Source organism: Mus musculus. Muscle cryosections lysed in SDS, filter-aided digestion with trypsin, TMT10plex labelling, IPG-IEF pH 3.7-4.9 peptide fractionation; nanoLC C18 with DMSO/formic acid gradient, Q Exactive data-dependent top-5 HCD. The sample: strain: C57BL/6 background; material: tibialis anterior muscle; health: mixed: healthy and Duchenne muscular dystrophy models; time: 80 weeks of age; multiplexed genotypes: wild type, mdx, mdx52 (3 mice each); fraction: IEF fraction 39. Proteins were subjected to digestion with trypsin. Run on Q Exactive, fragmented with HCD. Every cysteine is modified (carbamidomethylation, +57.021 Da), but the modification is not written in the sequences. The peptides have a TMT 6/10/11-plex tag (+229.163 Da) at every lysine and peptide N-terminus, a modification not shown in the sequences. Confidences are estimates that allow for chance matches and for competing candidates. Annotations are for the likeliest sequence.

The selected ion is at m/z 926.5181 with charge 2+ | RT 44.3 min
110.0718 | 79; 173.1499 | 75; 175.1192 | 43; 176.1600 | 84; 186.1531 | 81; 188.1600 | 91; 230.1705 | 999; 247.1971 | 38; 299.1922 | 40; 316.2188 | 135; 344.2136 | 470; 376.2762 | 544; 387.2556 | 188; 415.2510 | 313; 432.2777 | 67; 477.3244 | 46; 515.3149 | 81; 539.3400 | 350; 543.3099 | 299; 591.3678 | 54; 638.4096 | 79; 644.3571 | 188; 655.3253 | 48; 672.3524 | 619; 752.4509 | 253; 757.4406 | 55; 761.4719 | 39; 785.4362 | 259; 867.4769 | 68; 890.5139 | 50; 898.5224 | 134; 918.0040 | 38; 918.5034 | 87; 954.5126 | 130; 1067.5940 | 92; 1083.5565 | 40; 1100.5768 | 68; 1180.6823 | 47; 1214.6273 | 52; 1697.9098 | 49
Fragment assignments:
376.2762: y1+ +K
539.3400: y2+ +Y
638.4096: y3+ +V
752.4509: y4+ +N
867.4769: y5+ +D
954.5126: y6+ +S
1067.5940: y7+ +L
1180.6823: y8+ +I
344.2136: b1+ +N
415.2510: b2+ +A
543.3099: b3+ +Q
672.3524: b4+ +E
785.4362: b5+ +I
898.5224: b6+ +L
1100.5768: b8+ +SD
1214.6273: b9+ +N
655.3253: b4-NH3+
1083.5565: b8-NH3+
316.2188: a1+
387.2556: a2+
515.3149: a3+
644.3571: a4+
757.4406: a5+
918.0040: p-NH3++
230.1705: intact tag
Shortlist:
- NAQEILSDNVYK | 0.99
PTMs: only the fixed ones | Elemental formula: C76[13C]8H136N18[15N]2O26 | Cleavages seen: 11 of 11 | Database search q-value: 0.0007 | Protein's organism: Mus musculus | Observed mass: 1851.022 Da